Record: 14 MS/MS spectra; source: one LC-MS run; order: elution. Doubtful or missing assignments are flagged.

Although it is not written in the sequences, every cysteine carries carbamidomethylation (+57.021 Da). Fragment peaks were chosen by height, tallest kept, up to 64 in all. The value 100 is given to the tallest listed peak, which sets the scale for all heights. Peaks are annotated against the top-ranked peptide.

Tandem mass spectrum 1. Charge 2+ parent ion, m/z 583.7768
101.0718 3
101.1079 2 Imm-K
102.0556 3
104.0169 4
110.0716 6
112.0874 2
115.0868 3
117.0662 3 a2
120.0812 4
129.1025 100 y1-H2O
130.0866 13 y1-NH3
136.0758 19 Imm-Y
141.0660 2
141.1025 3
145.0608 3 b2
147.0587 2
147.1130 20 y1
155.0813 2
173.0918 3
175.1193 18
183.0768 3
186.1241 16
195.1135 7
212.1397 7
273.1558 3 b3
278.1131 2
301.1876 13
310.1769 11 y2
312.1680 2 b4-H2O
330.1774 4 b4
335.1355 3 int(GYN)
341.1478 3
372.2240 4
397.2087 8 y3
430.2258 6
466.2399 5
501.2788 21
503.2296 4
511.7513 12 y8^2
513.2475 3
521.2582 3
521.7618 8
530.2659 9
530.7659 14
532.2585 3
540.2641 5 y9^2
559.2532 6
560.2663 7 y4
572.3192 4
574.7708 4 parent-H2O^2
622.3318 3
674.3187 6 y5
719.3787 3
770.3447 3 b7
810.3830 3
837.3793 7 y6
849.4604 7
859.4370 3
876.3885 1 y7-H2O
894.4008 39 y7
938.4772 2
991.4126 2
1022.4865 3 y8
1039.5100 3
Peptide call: SGKGYNYSYK
Assignment confidence: almost certain, 99%
Could also be: nothing close
Formula: C53H75N13O17
Matched intensity: 56%
Backbone bonds with an ion: 9 of 9

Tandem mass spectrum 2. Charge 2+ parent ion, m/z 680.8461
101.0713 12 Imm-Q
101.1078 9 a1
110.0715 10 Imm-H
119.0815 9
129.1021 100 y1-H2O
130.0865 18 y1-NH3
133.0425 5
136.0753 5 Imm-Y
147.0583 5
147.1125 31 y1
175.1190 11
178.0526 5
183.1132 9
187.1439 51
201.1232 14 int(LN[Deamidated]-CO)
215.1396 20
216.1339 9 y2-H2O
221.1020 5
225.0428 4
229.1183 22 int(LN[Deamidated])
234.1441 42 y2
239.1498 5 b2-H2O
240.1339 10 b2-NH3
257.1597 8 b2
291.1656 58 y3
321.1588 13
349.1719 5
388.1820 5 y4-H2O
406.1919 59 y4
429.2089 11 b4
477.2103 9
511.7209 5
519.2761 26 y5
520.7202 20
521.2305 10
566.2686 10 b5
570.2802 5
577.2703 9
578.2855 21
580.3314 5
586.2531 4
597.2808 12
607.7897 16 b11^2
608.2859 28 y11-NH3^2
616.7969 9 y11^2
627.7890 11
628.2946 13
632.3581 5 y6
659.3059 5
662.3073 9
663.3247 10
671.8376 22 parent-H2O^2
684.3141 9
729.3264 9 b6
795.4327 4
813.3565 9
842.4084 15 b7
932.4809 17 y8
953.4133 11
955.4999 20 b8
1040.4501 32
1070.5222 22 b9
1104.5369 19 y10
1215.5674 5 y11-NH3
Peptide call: KQGDHYILN[Deamidated]GSK
Assignment confidence: almost certain, 99%
Could also be: nothing close
Formula: C59H93N17O20
Matched intensity: 65%
Backbone bonds with an ion: 10 of 11

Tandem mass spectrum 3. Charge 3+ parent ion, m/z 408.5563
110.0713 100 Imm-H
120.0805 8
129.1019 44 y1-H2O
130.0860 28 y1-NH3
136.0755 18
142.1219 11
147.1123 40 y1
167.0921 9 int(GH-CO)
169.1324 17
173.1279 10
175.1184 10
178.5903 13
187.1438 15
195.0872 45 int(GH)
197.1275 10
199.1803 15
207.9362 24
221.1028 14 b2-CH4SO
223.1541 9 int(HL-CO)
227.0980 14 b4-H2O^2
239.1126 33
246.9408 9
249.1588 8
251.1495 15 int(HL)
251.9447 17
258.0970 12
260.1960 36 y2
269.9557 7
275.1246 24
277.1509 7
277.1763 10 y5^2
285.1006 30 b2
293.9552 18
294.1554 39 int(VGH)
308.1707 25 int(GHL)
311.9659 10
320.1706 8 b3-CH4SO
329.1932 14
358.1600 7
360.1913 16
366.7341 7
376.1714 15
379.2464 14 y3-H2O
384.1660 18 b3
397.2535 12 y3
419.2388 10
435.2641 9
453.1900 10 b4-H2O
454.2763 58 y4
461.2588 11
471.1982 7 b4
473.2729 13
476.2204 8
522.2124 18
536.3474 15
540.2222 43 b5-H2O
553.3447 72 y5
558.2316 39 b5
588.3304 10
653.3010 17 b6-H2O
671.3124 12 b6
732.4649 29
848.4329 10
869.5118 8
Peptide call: HM[Oxidation]VSSIVGHLK
Assignment confidence: almost certain, 99%
Could also be: nothing close
Formula: C53H90N16O15S
Matched intensity: 61%
Backbone bonds with an ion: 9 of 10

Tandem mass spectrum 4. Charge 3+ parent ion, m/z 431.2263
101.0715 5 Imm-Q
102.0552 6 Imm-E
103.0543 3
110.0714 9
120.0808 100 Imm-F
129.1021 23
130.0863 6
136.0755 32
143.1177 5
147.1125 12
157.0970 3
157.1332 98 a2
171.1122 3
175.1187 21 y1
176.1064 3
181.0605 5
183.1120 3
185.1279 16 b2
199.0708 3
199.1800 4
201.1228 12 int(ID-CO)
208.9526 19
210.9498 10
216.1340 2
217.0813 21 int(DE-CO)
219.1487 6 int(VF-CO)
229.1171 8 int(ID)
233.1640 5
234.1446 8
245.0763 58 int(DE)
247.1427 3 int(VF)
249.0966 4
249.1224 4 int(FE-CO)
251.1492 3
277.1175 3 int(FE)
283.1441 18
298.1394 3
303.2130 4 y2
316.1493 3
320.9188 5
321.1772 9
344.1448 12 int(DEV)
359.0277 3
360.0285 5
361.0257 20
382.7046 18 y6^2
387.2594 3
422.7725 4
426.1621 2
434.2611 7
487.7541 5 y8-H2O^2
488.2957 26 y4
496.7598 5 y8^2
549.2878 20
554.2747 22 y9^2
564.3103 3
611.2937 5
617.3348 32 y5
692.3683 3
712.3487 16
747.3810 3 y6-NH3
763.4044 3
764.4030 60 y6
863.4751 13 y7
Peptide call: AIDEVFEGQKR
Assignment confidence: almost certain, 99%
Could also be: nothing close
Formula: C56H90N16O19
Matched intensity: 65%
Backbone bonds with an ion: 8 of 10

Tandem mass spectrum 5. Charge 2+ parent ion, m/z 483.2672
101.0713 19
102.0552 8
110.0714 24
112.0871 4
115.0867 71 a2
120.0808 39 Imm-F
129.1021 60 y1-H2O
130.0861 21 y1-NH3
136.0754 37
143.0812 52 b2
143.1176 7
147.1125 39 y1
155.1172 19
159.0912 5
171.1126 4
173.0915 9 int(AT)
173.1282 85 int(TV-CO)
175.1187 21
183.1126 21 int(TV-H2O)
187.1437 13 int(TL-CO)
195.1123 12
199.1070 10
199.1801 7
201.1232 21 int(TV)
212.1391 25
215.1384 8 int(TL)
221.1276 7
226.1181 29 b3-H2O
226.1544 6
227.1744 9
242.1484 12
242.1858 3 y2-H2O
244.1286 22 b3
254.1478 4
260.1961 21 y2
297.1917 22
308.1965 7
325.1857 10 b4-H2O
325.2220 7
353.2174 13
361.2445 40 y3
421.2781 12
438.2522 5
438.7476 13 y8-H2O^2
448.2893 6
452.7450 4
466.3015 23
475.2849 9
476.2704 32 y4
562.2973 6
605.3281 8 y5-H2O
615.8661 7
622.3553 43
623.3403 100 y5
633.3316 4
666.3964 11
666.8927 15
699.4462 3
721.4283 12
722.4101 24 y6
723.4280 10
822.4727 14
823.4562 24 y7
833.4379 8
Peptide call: AATVFN[Deamidated]TLK
Assignment confidence: almost certain, 99%
Could also be: nothing close
Formula: C44H72N10O14
Matched intensity: 61%
Backbone bonds with an ion: 7 of 8

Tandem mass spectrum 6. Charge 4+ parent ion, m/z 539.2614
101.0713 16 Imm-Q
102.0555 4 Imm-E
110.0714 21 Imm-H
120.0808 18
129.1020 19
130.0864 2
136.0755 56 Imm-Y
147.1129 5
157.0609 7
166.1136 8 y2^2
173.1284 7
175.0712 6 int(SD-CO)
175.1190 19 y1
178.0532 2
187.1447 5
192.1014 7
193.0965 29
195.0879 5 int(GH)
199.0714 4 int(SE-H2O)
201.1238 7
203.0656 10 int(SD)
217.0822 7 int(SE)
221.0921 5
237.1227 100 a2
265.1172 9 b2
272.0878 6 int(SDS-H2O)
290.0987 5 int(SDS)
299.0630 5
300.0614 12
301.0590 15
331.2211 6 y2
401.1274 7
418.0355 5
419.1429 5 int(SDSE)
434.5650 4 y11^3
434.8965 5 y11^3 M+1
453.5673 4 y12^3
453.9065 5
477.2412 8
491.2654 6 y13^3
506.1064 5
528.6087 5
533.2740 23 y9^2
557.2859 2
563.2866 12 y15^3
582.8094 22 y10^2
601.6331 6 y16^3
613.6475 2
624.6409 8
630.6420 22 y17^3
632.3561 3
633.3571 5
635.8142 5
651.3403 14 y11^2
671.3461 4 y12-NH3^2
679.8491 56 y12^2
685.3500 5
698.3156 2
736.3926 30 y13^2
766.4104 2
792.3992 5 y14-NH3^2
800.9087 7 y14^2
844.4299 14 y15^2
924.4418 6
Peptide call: TYSDSELGHVGSYLQGQ[Deamidated]RR
Assignment confidence: about even, 60%
Could also be: TYSDSELGHVGSYLQ[Deamidated]GQRR, about even, 40%

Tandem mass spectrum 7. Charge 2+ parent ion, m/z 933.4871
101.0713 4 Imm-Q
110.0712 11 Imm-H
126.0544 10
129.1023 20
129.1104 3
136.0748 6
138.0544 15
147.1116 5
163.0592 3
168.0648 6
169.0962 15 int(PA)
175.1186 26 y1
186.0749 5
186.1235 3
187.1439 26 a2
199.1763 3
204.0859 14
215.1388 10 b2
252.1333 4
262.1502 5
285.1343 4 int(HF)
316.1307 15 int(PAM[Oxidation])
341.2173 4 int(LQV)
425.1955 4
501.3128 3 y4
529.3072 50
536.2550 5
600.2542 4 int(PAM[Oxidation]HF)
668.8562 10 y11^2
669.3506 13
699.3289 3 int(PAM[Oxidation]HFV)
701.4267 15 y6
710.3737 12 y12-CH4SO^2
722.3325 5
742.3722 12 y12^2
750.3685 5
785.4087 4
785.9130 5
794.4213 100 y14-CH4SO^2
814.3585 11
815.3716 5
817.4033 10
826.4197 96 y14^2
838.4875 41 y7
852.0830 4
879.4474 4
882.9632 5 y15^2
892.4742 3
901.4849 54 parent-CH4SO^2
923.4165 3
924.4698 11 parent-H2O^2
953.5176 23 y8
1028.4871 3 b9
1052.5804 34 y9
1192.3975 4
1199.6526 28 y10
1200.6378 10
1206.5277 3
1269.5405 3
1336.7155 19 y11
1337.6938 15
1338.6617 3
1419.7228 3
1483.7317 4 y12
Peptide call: TLPAM[Oxidation]HFVDHSLQVVR
Assignment confidence: almost certain, 99%
Could also be: nothing close
Formula: C83H132N24O23S
Matched intensity: 68%
Backbone bonds with an ion: 11 of 15

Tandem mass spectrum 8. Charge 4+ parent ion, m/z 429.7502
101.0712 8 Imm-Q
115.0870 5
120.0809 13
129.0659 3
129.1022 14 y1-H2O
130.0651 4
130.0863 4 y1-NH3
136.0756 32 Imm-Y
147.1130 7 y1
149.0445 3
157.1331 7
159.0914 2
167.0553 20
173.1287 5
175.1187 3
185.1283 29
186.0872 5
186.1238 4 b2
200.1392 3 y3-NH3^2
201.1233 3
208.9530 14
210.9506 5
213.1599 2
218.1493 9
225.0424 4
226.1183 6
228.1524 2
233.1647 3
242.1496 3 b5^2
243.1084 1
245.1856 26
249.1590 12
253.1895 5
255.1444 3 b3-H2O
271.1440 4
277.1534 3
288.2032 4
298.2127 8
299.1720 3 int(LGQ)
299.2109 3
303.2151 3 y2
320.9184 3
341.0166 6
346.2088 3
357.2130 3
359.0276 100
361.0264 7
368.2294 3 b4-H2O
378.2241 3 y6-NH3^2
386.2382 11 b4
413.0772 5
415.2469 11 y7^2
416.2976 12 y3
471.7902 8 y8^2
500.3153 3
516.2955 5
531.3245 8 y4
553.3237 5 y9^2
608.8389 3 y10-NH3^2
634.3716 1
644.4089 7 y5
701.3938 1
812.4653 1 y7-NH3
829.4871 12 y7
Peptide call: GKSIPQYLGQLDIRK
Assignment confidence: almost certain, 99%
Could also be: nothing close
Formula: C77H130N22O22
Matched intensity: 32%
Backbone bonds with an ion: 11 of 14

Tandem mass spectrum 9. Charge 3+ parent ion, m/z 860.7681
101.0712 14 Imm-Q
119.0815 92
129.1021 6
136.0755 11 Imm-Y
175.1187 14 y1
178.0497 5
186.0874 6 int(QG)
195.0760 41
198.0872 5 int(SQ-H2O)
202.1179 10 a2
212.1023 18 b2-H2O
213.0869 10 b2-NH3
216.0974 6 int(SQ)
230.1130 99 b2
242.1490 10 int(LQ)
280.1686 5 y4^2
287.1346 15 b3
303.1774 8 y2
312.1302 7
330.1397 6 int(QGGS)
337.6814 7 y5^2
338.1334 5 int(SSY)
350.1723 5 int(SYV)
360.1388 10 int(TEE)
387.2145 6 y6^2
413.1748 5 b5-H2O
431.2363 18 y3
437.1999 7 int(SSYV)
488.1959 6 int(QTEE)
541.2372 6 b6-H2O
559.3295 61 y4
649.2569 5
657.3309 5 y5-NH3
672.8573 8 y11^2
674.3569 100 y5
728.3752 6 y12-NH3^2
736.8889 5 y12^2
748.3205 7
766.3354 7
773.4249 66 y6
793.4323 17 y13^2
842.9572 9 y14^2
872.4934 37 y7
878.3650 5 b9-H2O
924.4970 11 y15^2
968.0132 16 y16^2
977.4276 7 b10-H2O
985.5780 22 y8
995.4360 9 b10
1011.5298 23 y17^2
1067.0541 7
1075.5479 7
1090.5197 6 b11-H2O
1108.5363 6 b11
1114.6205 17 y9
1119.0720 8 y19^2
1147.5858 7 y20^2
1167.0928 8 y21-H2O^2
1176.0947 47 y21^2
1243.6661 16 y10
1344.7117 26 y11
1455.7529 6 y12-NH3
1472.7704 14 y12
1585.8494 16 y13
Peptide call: TQGGSQSSYVLQTEELVVN[Deamidated]KQQR
Assignment confidence: almost certain, 99%
Could also be: nothing close
Formula: C108H178N32O41
Matched intensity: 83%
Backbone bonds with an ion: 20 of 22

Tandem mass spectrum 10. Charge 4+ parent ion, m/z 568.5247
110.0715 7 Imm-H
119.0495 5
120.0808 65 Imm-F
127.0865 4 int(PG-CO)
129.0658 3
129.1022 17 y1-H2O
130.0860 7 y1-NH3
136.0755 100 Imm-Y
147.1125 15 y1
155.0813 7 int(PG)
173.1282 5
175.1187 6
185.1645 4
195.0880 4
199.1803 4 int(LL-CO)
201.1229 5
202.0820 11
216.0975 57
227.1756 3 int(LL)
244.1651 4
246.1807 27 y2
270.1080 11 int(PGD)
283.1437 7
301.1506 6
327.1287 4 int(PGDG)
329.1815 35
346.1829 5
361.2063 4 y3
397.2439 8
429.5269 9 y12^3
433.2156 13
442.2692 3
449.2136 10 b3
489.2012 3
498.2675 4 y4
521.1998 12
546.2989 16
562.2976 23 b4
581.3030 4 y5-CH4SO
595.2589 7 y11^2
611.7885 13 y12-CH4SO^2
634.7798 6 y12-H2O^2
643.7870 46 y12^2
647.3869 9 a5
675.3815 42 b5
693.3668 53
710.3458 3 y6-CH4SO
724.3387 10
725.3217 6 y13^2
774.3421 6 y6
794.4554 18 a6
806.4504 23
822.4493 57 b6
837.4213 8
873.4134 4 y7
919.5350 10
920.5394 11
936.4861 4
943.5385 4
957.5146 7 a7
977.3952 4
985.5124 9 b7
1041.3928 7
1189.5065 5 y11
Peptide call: RYELLFYPGDGSVEM[Oxidation]HDVK
Assignment confidence: almost certain, 99%
Could also be: nothing close
Formula: C102H151N25O32S
Matched intensity: 62%
Backbone bonds with an ion: 12 of 18

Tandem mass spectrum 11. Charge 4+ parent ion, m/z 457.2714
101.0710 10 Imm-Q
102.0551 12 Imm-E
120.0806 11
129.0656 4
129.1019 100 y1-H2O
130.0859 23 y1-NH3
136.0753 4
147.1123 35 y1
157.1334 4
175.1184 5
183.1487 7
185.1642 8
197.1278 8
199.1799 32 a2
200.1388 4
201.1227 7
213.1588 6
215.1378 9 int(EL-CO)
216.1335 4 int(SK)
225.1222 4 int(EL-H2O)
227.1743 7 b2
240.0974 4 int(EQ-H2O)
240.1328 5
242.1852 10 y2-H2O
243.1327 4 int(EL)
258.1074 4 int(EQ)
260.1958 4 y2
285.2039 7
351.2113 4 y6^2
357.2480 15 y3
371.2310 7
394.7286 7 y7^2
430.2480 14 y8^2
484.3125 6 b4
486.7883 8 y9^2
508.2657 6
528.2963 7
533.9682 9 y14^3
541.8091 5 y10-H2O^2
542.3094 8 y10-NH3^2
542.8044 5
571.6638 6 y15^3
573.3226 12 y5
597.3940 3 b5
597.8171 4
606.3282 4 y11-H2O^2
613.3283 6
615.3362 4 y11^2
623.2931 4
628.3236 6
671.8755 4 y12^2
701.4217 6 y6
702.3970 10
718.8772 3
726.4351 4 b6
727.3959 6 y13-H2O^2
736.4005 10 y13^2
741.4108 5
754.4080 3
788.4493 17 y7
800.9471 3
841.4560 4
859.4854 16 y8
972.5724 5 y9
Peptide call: LLKELEQLASKDTPIK
Assignment confidence: almost certain, 99%
Could also be: nothing close
Formula: C82H144N20O26
Matched intensity: 74%
Backbone bonds with an ion: 14 of 15

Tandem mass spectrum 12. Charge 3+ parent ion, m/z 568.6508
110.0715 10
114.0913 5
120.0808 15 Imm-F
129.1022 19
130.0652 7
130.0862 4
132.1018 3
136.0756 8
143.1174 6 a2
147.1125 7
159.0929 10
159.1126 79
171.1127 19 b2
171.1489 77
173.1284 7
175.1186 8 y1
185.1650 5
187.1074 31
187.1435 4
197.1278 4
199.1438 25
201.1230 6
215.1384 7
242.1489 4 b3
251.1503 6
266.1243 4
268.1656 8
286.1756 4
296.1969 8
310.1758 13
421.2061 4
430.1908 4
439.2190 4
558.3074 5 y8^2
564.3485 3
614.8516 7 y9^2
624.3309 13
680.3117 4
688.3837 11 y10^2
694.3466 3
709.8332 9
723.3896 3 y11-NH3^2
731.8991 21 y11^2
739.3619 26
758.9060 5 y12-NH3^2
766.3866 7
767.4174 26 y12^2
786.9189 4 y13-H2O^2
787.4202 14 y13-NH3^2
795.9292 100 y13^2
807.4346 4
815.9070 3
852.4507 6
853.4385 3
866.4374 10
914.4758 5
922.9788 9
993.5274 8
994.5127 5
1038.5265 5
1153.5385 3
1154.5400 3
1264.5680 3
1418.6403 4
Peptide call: IGASFLQRFFKFSR
Assignment confidence: almost certain, 99%
Could also be: nothing close
Formula: C82H122N22O18
Matched intensity: 33%
Backbone bonds with an ion: 7 of 13

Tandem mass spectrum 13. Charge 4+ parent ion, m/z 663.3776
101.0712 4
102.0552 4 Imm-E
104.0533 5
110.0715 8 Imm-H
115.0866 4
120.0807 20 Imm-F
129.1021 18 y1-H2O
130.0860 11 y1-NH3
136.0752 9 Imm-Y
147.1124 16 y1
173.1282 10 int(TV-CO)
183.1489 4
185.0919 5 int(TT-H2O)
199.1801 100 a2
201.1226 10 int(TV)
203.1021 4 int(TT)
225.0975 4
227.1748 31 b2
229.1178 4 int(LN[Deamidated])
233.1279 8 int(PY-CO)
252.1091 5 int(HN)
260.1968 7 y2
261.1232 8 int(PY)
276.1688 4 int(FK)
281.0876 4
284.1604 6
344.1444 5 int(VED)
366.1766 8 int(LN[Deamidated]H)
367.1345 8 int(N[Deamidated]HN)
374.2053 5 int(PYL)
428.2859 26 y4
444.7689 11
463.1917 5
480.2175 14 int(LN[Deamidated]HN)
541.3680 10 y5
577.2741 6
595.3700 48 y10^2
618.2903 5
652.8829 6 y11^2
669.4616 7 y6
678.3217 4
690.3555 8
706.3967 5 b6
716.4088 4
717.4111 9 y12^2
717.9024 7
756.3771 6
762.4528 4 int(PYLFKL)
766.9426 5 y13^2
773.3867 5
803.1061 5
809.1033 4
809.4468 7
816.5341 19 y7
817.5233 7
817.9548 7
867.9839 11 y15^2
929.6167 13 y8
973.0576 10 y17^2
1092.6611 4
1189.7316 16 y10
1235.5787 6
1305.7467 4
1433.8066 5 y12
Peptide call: LILN[Deamidated]HNPLTTVEDPYLFKLPALK
Assignment confidence: about even, 50%
Could also be: LILNHN[Deamidated]PLTTVEDPYLFKLPALK, about even, 45%

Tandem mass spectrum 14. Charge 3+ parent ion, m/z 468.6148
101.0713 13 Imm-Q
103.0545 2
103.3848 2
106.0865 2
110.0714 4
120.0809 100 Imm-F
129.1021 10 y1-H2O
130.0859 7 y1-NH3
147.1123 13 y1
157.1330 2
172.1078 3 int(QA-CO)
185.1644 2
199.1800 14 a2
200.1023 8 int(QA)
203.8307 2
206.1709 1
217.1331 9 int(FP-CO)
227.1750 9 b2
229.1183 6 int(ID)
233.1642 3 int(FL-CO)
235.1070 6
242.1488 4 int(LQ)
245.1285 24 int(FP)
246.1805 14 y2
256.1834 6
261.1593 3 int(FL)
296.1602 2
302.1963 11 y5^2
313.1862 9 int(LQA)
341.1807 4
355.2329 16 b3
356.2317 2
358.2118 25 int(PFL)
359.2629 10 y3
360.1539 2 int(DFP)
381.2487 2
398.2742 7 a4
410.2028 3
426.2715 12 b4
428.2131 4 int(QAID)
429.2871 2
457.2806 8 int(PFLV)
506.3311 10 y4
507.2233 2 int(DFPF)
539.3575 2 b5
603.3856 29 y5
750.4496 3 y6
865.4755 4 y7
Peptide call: ILQAIDFPFLVK
Assignment confidence: almost certain, 99%
Could also be: nothing close
Formula: C70H110N14O16
Matched intensity: 90%
Backbone bonds with an ion: 10 of 11

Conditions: This sample is of Homo sapiens origin. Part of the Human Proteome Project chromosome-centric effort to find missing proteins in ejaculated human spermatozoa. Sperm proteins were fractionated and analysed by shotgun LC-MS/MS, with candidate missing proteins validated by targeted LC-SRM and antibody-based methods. The sample: material: ejaculated spermatozoa. Proteolytic enzyme: trypsin. Fragmentation was done with HCD.